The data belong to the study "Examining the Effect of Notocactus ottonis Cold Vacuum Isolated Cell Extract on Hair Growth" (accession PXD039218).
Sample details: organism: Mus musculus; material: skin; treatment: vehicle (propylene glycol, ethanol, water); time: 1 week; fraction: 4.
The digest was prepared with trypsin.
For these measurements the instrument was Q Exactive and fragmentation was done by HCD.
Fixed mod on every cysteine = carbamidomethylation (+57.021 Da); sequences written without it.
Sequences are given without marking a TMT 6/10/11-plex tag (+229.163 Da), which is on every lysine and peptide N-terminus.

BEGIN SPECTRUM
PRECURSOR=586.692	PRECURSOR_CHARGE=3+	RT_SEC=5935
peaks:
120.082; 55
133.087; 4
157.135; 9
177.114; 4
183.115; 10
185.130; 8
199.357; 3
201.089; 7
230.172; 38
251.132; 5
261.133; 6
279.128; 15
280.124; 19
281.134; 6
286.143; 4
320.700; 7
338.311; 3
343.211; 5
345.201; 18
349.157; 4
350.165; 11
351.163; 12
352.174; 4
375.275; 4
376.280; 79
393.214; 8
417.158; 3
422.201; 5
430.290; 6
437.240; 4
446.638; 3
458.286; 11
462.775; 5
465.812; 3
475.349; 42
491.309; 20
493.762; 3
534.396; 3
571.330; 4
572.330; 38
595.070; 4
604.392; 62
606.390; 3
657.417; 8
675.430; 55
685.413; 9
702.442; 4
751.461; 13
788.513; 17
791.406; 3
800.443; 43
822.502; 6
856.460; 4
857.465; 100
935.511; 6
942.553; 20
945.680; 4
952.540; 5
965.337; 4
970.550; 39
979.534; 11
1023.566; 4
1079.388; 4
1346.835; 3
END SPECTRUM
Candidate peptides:
1. DLNLDGIIAEVK: 99%
Mods: only the fixed ones | Calculated mass: 1757.0340 Da | Cleavages seen: 11 of 11 | Residues the ladder does not order: none
Ion assignments: b6 = 857.465; y1 = 376.280; y3 = 604.392; y4 = 675.430; b5 = 800.443; y2 = 475.349; b7 = 970.550; intact tag = 230.172; b3 = 572.330; a7 = 942.553; b1 = 345.201; y5 = 788.513; b2 = 458.286; b4 = 685.413; int(IA-CO) = 157.135; int(IA) = 185.130; y4-H2O = 657.417; int(AE) = 201.089; a2 = 430.290; b7-H2O = 952.540; int(LDG) = 286.143